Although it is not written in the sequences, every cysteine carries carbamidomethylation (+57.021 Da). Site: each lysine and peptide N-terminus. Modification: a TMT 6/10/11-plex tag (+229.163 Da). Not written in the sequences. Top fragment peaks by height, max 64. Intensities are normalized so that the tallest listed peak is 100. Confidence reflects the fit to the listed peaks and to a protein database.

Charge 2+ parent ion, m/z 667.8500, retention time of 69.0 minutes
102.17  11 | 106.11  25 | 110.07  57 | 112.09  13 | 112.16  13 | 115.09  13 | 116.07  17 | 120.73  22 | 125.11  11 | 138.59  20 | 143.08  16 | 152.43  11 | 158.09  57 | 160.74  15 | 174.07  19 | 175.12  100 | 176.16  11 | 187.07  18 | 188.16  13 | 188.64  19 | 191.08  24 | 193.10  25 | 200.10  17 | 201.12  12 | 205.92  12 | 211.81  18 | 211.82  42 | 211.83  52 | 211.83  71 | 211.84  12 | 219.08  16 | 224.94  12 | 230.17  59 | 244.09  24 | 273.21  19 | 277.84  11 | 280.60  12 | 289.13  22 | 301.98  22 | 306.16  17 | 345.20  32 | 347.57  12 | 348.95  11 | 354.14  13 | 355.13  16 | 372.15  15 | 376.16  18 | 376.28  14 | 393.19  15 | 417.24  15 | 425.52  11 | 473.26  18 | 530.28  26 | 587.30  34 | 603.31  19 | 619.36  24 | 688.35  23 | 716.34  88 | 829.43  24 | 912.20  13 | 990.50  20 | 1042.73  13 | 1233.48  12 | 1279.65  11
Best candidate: DQGGEILSMR (secure)
Modified residues: only the fixed ones
Theoretical neutral mass: 1333.6863 Da
Intensity explained: 42%
Bond coverage: 9 of 9
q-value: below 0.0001
Precursor neutral mass: 1333.685 Da
Peak identities:
* 175.12 = y(1)
* 716.34 = b(5)
* 230.17 = intact tag
* 158.09 = y(1)-NH3
* 587.30 = b(4)
* 345.20 = b(1)
* 530.28 = b(3)
* 619.36 = y(5)
* 829.43 = b(6)
* 244.09 = internal-GGE
* 688.35 = a(5)
* 289.13 = y(2)-NH3
* 990.50 = y(9)
* 376.16 = y(3)-NH3
* 473.26 = b(2)
* 306.16 = y(2)
* 372.15 = internal-QGGE
* 393.19 = y(3)
* 112.09 = immonium R-NH3

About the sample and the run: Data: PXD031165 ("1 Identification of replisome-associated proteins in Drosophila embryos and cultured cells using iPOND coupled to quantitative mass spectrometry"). Sample: Drosophila melanogaster. Sample conditions: material: whole embryos; time: 3-5 h after egg laying (post-MZT); extract: iPOND streptavidin pull-down of EdU-labelled nascent chromatin; multiplexed conditions: EdU pulse and thymidine chase replicates. Proteins were proteolysed with trypsin. Note that fragmentation was by HCD.